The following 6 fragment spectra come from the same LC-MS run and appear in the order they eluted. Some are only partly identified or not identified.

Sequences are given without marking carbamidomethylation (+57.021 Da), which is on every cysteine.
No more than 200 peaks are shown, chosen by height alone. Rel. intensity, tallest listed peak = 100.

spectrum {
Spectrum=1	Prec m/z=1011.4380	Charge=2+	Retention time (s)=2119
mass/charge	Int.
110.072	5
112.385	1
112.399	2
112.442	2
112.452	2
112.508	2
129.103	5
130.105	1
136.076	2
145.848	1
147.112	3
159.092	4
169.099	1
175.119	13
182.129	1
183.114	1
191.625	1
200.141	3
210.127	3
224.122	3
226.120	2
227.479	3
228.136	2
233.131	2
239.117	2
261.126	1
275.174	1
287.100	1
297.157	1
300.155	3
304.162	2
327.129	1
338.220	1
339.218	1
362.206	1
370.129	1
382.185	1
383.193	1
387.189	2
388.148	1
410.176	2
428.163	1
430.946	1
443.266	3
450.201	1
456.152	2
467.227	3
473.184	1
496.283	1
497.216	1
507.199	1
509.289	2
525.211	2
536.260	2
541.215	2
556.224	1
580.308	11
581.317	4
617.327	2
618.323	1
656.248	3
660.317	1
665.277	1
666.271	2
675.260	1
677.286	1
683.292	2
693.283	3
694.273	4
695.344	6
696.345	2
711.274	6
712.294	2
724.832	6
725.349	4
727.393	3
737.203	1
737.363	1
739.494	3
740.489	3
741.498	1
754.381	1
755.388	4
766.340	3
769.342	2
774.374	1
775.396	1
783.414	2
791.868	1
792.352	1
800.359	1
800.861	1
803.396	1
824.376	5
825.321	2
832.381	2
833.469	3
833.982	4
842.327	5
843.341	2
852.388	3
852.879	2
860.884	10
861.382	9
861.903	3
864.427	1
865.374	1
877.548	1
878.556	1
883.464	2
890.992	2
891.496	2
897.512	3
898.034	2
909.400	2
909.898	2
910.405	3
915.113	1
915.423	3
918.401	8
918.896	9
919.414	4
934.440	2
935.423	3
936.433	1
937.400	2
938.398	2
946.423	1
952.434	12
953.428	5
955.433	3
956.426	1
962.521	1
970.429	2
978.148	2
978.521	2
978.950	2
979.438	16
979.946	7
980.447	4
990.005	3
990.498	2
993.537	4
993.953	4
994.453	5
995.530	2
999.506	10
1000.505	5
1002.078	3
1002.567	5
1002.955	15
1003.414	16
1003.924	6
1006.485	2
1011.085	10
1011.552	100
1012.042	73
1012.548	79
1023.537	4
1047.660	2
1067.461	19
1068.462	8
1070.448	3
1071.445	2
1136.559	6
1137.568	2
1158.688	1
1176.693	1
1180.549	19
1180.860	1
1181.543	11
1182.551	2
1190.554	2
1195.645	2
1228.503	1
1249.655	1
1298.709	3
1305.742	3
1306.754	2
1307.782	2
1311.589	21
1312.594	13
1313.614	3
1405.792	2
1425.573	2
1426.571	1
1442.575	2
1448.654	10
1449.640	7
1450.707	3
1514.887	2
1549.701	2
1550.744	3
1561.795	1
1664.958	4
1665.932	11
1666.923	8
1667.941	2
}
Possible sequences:
1) WN(deam)GNTHMIDQEDLYER (0.99)
Elemental formula: C86H124N24O31S; Calculated mass: 2020.8585 Da; Backbone bonds with an ion: 15 of 15; Taxon: Bos taurus
Fragment matches:
  110.072 immonium H
  136.076 immonium Y
  159.092 immonium W
  175.119 y1
  239.117 int TH
  287.100 int N(deam)GN
  304.162 y2
  388.148 int N(deam)GNT
  410.176 int GNTH
  450.201 y3-17
  456.152 b4-17
  467.227 y3
  473.184 b4
  497.216 int HMID
  556.224 b5-18
  580.308 y4
  581.317 y4 isotope
  683.292 a6
  693.283 b6-18
  695.344 y5
  696.345 y5 isotope
  711.274 b6
  724.832 y11^2+
  766.340 y12-18^2+
  824.376 y6
  832.381 y13^2+
  842.327 b7
  860.884 y14^2+
  861.382 y14^2+ isotope
  909.400 y15-18^2+
  909.898 y15-18^2+ isotope
  910.405 y15-18^2+ 2nd isotope
  918.401 y15^2+
  918.896 y15^2+ isotope
  934.440 y7-18
  935.423 y7-17
  936.433 y7-17 isotope
  937.400 b8-18
  938.398 b8-17
  952.434 y7
  1067.461 y8
  1068.462 y8 isotope
  1070.448 b9
  1071.445 b9 isotope
  1180.549 y9
  1181.543 y9 isotope
  1182.551 y9 2nd isotope
  1311.589 y10
  1312.594 y10 isotope
  1442.575 b12
  1448.654 y11
  1549.701 y12

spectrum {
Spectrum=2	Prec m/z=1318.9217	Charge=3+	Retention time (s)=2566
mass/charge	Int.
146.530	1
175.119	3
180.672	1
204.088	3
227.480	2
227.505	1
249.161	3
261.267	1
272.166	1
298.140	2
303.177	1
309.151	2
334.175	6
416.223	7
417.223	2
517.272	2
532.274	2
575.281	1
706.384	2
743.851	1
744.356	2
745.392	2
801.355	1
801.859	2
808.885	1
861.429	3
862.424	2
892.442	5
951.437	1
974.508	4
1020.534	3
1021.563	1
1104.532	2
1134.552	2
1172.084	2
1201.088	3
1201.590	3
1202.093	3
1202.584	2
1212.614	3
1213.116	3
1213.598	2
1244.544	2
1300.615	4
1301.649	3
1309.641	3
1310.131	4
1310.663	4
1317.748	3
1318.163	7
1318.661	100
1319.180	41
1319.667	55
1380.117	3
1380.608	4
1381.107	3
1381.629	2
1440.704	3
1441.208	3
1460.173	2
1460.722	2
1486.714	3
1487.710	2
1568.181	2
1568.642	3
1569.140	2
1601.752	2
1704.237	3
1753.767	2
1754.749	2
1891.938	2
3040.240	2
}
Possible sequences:
1) LYGITSALSQCPEGHNYCSVNN(deam)GGCTHLCLATPGSR as its M+2 isotope (0.80)
Fragment matches:
  175.119 y1
  249.161 a2
  334.175 b3
  416.223 y4
  417.223 y4 isotope
  517.272 y5
  706.384 b7
  743.851 y14^2+
  744.356 y14^2+ isotope
  801.355 y15^2+
  801.859 y15^2+ isotope
  861.429 y8
  951.437 y18^2+
  974.508 y9
  1212.614 y11
  1380.117 y25^2+
  1380.608 y25^2+ isotope
  1381.107 y25^2+ 2nd isotope
  1486.714 y14
  1487.710 y14 isotope
  1753.767 y32^2+

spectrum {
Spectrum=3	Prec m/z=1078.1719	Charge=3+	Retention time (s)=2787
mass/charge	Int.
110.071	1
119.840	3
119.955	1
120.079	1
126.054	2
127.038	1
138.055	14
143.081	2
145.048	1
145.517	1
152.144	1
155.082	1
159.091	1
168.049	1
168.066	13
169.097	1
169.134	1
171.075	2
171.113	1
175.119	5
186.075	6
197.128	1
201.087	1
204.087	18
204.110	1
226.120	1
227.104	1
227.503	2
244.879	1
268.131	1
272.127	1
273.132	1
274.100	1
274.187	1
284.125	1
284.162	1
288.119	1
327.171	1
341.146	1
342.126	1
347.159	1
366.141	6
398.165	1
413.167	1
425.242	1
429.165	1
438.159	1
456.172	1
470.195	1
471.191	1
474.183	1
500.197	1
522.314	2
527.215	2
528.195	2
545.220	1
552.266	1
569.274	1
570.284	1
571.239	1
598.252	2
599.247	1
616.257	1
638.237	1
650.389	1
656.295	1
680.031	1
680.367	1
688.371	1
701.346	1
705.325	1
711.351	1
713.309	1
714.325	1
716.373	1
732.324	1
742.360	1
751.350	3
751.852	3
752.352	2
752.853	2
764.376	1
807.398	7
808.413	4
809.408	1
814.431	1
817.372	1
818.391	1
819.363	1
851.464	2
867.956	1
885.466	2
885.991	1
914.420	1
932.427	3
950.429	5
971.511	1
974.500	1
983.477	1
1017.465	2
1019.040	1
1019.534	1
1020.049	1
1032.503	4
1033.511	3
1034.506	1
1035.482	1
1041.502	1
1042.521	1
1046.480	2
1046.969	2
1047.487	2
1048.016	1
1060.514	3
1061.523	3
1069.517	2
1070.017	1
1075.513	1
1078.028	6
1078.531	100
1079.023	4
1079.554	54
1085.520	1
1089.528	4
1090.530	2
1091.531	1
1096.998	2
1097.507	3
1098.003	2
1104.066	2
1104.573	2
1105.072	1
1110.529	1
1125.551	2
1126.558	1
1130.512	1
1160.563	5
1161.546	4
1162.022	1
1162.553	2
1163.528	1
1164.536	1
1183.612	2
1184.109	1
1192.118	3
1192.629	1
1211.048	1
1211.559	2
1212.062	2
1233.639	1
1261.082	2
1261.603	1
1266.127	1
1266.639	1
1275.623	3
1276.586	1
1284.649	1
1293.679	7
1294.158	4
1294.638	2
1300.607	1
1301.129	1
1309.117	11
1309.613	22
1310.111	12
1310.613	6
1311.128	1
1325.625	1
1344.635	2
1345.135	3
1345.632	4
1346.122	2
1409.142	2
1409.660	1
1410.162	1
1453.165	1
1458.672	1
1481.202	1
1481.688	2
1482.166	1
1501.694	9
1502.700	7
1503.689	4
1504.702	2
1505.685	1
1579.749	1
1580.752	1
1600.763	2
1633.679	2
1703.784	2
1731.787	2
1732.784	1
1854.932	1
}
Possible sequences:
1) AAEGSEAPVVETPGWEVPEDAGPQPGSYEVR, carrying a sodium ion in place of a proton (+21.982 Da) at an undetermined site (0.90)
Taxon: Bos taurus
Fragment matches:
  143.081 b2
  159.091 immonium W
  175.119 y1
  226.120 int AGP
  272.127 b3
  274.187 y2
  288.119 int SEA
  327.171 y5^2+
  341.146 int DAGP
  347.159 y6-17^2+
  398.165 b5-18
  413.167 int PEDA
  425.242 int PVVE
  527.215 b6-18
  545.220 b6
  598.252 b7-18
  616.257 b7
  713.309 b8
  751.350 y14^2+
  751.852 y14^2+ isotope
  752.352 y14^2+ 2nd isotope
  752.853 y14^2+ 3rd isotope
  807.398 y7
  1032.503 y9
  1033.511 y9 isotope
  1034.506 y9 2nd isotope
  1046.480 y19^2+
  1089.528 y10
  1090.530 y10 isotope
  1091.531 y10 2nd isotope
  1096.998 y20^2+
  1097.507 y20^2+ isotope
  1098.003 y20^2+ 2nd isotope
  1160.563 y11
  1211.048 y22^2+
  1211.559 y22^2+ isotope
  1212.062 y22^2+ 2nd isotope
  1300.607 y24-17^2+
  1309.117 y24^2+
  1309.613 y24^2+ isotope
  1310.111 y24^2+ 2nd isotope
  1310.613 y24^2+ 3rd isotope
  1344.635 y25^2+
  1345.135 y25^2+ isotope
  1345.632 y25^2+ 2nd isotope
  1409.142 y26^2+
  1481.202 y28^2+
  1501.694 y14
  1502.700 y14 isotope
  1600.763 y15
  1703.784 a17
  1731.787 b17
  1732.784 b17 isotope

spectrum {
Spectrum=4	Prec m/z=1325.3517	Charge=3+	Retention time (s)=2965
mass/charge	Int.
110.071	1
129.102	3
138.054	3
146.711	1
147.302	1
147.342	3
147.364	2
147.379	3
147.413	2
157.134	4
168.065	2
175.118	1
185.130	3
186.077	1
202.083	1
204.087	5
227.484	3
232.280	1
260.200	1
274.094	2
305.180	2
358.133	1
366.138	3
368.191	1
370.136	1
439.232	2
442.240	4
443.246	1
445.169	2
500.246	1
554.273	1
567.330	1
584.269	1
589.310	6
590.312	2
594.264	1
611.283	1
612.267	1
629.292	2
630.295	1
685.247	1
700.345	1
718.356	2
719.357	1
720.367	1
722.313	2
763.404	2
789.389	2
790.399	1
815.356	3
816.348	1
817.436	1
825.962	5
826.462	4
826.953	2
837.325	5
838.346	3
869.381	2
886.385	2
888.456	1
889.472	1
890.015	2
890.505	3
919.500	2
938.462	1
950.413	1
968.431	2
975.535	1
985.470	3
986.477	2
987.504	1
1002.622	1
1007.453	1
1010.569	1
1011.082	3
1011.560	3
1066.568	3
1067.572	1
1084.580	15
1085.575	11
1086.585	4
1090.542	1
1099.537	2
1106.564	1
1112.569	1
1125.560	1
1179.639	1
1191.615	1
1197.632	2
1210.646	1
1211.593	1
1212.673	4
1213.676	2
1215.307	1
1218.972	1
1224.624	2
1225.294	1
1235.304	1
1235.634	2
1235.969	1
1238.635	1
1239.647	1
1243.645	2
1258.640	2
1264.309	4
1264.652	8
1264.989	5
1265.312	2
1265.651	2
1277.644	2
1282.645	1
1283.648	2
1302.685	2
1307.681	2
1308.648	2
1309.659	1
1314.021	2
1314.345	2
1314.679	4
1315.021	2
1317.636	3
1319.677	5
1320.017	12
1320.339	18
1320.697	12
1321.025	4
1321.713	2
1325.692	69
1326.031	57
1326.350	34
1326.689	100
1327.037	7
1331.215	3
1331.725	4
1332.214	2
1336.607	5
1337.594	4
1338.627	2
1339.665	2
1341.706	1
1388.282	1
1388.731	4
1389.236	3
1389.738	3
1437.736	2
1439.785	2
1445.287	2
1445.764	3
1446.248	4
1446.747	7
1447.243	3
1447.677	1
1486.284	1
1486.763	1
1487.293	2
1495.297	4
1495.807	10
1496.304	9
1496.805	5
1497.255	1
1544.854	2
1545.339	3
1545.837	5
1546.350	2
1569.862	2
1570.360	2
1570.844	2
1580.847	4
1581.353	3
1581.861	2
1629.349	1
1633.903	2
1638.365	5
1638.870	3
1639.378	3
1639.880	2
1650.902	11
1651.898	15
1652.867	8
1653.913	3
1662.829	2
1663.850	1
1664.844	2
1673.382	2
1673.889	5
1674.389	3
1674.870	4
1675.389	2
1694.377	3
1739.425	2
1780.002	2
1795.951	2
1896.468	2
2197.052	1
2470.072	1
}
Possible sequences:
1) AISNNEADAVTLDGGLVYEAGLKPNNLKPVVAEFHGTK plus a sodium ion in place of a proton (+21.982 Da), site not determined (0.40)
Fragment matches:
  110.071 immonium H
  129.102 y1-18
  157.134 a2
  185.130 b2
  305.180 y3
  368.191 b4-18
  439.232 int PNNL
  442.240 y4
  443.246 y4 isotope
  445.169 int SNNE
  500.246 b5
  567.330 int PNNLK
  589.310 y5
  590.312 y5 isotope
  611.283 b6-18
  612.267 b6-17
  629.292 b6
  630.295 b6 isotope
  700.345 y6-18
  718.356 y6
  719.357 y6 isotope
  720.367 y6 2nd isotope
  789.389 y7
  790.399 y7 isotope
  815.356 b8
  817.436 y15-17^2+
  825.962 y15^2+
  826.462 y15^2+ isotope
  869.381 b9-17
  886.385 b9
  888.456 y8
  890.015 y16^2+
  968.431 b10-17
  985.470 b10
  986.477 b10 isotope
  1010.569 y19^2+
  1066.568 y10-18
  1067.572 y10-18 isotope
  1084.580 y10
  1085.575 y10 isotope
  1086.585 y10 2nd isotope
  1197.632 y22-17^2+
  1212.673 y11
  1213.676 y11 isotope
  1319.677 precursor-17^3+
  1320.017 precursor-17^3+ isotope
  1336.607 b13
  1439.785 y13
  1445.764 b28^2+
  1486.284 y28-18^2+
  1486.763 y28-17^2+
  1495.297 y28^2+
  1495.807 y28^2+ isotope
  1496.304 y28^2+ 2nd isotope
  1496.805 y28^2+ 3rd isotope
  1544.854 y29^2+
  1629.349 y31-17^2+
  1633.903 y15-17
  1650.902 y15
  1651.898 y15 isotope
  1662.829 b17
  1664.844 y32-17^2+
  1673.382 y32^2+
  1673.889 y32^2+ isotope
  1674.389 y32^2+ 2nd isotope

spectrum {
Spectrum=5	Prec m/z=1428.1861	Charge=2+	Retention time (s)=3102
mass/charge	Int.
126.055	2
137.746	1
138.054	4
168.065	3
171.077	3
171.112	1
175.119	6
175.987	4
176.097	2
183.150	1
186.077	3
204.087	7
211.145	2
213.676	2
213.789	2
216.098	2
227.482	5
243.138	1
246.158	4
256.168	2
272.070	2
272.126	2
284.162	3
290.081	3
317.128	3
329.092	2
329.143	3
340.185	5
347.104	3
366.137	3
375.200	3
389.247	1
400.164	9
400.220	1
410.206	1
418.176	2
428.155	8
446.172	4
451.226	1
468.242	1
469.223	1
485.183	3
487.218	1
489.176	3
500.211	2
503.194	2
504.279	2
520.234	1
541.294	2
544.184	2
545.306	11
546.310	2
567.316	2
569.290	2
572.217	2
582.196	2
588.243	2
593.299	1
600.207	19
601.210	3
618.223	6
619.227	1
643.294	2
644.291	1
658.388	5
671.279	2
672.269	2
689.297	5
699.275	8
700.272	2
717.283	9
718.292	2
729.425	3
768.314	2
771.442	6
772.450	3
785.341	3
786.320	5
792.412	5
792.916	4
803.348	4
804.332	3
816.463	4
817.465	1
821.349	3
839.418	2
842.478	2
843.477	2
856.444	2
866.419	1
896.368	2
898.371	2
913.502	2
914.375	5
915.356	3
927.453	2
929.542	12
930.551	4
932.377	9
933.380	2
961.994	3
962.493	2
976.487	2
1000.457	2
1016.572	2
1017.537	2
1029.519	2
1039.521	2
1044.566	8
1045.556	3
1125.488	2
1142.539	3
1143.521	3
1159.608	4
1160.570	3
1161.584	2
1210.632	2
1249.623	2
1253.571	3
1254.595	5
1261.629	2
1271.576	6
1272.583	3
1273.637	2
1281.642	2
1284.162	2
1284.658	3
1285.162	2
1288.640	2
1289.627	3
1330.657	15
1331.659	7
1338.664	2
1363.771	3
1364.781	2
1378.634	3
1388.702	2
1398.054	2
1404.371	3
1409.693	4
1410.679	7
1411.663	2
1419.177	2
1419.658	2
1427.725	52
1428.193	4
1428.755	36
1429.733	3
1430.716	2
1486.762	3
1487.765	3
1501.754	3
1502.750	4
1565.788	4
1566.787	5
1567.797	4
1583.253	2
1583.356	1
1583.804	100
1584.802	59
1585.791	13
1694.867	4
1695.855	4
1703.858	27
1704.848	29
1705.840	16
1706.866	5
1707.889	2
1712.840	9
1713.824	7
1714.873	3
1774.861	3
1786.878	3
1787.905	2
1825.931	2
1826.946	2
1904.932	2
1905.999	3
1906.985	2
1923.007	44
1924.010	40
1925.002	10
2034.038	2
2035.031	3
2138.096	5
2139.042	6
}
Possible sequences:
1) ECGVGDVSQPLEPGVGNDDLSALGLEAR as its M+1 isotope (0.99)
Elemental formula: C118H192N34O46S; Calculated mass: 2853.3451 Da; Backbone bonds with an ion: 24 of 27; Taxon: Bos taurus
Fragment matches:
  171.112 int LG
  175.119 y1
  183.150 int PL-28
  211.145 int PL
  216.098 int SQ
  246.158 y2
  272.070 b2-18
  272.126 int VGD
  290.081 b2
  317.128 int CGV
  329.092 b3-18
  340.185 int PLE
  347.104 b3
  375.200 y3
  418.176 a4
  428.155 b4-18
  446.172 b4
  485.183 b5-18
  503.194 b5
  545.306 y5
  546.310 y5 isotope
  600.207 b6-18
  601.210 b6-18 isotope
  618.223 b6
  619.227 b6 isotope
  658.388 y6
  689.297 a7
  699.275 b7-18
  717.283 b7
  718.292 b7 isotope
  729.425 y7
  786.320 b8-18
  792.412 y16^2+
  792.916 y16^2+ isotope
  804.332 b8
  816.463 y8
  817.465 y8 isotope
  914.375 b9-18
  915.356 b9-17
  929.542 y9
  930.551 y9 isotope
  932.377 b9
  933.380 b9 isotope
  961.994 y19^2+
  962.493 y19^2+ isotope
  1044.566 y10
  1125.488 b11-17
  1142.539 b11
  1159.608 y11
  1253.571 b12-18
  1271.576 b12
  1272.583 b12 isotope
  1273.637 y12
  1330.657 y13
  1331.659 y13 isotope
  1419.177 precursor-17^2+
  1486.762 y15
  1487.765 y15 isotope
  1565.788 y16-18
  1566.787 y16-17
  1567.797 y16-17 isotope
  1583.804 y16
  1584.802 y16 isotope
  1694.867 y17-18
  1712.840 y17
  1825.931 y18
  1826.946 y18 isotope
  1923.007 y19
  1924.010 y19 isotope
  1925.002 y19 2nd isotope
  2034.038 y20-17
  2035.031 y20-17 isotope
  2138.096 y21

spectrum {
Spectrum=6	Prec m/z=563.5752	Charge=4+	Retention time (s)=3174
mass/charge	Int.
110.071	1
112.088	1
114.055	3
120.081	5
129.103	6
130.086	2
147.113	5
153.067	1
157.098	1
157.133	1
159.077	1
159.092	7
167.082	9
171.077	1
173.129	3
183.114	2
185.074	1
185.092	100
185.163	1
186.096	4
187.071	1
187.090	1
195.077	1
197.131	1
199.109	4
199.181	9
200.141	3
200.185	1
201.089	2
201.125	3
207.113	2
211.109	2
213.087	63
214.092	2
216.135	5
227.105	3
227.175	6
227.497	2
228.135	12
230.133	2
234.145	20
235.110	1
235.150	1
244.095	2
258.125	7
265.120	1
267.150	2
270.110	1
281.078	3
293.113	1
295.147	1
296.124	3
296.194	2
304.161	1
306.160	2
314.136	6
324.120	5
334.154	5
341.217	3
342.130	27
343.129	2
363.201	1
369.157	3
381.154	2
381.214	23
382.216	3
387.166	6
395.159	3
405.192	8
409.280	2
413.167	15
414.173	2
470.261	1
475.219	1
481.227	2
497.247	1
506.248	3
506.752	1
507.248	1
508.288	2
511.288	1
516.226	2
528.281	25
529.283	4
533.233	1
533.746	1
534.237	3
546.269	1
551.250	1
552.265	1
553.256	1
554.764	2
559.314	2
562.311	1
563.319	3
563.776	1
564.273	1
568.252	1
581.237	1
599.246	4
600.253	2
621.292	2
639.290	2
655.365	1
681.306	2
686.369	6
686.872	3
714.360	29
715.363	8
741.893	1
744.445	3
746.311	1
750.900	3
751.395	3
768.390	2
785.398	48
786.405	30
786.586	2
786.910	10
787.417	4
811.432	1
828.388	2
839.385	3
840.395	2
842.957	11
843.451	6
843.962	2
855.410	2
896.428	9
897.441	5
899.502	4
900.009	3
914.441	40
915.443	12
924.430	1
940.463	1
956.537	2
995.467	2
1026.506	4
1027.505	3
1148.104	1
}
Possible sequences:
1) LNIIIIAEGAIDRN(deam)GKPISSR (0.80)
Fragment matches:
  112.088 immonium R-17
  200.141 a2
  211.109 b2-17
  228.135 b2
  341.217 b3
  508.288 y9^2+
  559.314 y5
  686.369 y13^2+
  686.872 y13^2+ isotope
  741.893 y14-18^2+
  744.445 y7
  750.900 y14^2+
  842.957 y16^2+
  843.451 y16^2+ isotope
  899.502 y17^2+
  900.009 y17^2+ isotope

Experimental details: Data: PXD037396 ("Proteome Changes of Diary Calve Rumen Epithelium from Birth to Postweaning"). The sample analysed here came from Bos taurus. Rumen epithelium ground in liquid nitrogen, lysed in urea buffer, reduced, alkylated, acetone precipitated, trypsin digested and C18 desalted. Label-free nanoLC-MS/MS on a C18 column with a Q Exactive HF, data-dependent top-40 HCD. Sample details: strain: Holstein; material: rumen epithelium. Proteolysis was carried out with trypsin. Instrument and fragmentation method: Q Exactive HF, HCD.